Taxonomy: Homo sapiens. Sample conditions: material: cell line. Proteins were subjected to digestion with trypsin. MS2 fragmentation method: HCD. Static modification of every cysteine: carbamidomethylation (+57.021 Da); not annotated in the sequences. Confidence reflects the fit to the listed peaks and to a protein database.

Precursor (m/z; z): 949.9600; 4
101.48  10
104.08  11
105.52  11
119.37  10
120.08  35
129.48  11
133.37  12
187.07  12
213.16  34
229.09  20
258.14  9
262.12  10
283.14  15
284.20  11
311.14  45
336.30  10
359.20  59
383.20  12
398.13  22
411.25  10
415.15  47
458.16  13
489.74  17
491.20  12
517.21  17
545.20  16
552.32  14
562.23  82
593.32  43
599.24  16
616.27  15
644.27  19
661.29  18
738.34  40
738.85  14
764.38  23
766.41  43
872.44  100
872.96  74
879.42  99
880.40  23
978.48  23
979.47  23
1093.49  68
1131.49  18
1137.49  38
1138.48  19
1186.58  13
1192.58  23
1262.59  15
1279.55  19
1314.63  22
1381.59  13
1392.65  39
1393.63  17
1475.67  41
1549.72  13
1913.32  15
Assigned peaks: 359.20 [y(3)]; 593.32 [y(5)]; 764.38 [y(7)]; 879.42 [y(8)]; 978.48 [y(9)]; 489.74 [y(9)²⁺]; 1093.49 [y(10)]; 1192.58 [y(11)]; 872.44 [y(16)²⁺]; 187.07 [b(2)]; 415.15 [b(4)]; 562.23 [b(5)]; 661.29 [b(6)]; 398.13 [b(4)-NH3]; 545.20 [b(5)-NH3]; 644.27 [b(6)-NH3]; 213.16 [int(VL)]; 229.09 [int(NN)]; 262.12 [int(NF)]; 552.32 [int(PPPFL)]; 120.08 [immonium F]
Peptide matches: {"DANNFVLDEQTQQAPHLMPPPFLVDVDGNPHPSR as its M+1 isotope": "60%", "DANNFVLDEQTQQ[Deamidated]APHLMPPPFLVDVDGNPHPSR": "10%", "DANNFVLDEQTQ[Deamidated]QAPHLMPPPFLVDVDGNPHPSR": "10%", "DANNFVLDEQ[Deamidated]TQQAPHLMPPPFLVDVDGNPHPSR": "10%"}
Organism: Homo sapiens | Neutral mass: 3795.811 Da (M+1 peak)